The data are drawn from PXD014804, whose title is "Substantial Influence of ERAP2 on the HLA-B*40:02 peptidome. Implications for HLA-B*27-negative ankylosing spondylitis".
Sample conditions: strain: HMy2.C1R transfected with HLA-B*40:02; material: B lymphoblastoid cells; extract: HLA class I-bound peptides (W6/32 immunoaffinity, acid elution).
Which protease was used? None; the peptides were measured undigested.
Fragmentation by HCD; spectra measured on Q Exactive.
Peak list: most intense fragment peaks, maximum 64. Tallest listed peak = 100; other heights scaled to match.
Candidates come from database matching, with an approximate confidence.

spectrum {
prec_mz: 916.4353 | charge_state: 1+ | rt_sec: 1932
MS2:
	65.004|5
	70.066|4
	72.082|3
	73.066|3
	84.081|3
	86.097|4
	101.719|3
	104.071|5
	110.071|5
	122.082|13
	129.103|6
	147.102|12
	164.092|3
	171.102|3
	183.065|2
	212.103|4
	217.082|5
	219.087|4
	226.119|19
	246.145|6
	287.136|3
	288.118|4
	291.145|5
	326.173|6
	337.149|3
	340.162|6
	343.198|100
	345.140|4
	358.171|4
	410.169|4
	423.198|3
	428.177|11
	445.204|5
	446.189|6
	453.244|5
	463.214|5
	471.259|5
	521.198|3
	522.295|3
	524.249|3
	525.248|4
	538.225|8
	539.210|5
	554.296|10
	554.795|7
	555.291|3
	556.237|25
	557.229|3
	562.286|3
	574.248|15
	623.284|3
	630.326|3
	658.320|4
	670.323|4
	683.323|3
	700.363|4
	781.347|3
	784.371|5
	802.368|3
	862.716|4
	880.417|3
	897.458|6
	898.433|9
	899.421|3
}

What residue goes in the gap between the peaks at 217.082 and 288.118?
The spacing comes out at 71.036. That corresponds to alanine (A), residue mass 71.037.

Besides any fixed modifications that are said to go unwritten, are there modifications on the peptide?
No modification to report.

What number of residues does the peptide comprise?
It has 9 residues.

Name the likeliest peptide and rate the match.
SEAGTQPQV (98%)

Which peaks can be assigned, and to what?
m/z 343.198: y3
m/z 556.237: b6-H2O
m/z 226.119: QP internal
m/z 574.248: b6
m/z 428.177: b5-H2O
m/z 554.296: y5-H2O
m/z 898.433: precursor-H2O
m/z 246.145: y2
m/z 446.189: b5
m/z 471.259: y4
m/z 453.244: y4-H2O
m/z 217.082: b2
m/z 288.118: b3
m/z 345.140: b4
m/z 700.363: y7
m/z 70.066: immonium P
m/z 358.171: AGTQ internal
m/z 287.136: GTQ internal
m/z 781.347: b8-H2O
m/z 72.082: immonium V

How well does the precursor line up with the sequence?
The expected m/z is 916.4371, making the error -1.9 ppm.

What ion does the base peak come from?
The signal at m/z 343.198 is annotated y3: the last 3 residues (PQV), charge 1+.

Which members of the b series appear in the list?
b2, b3, b4, b5 and b6.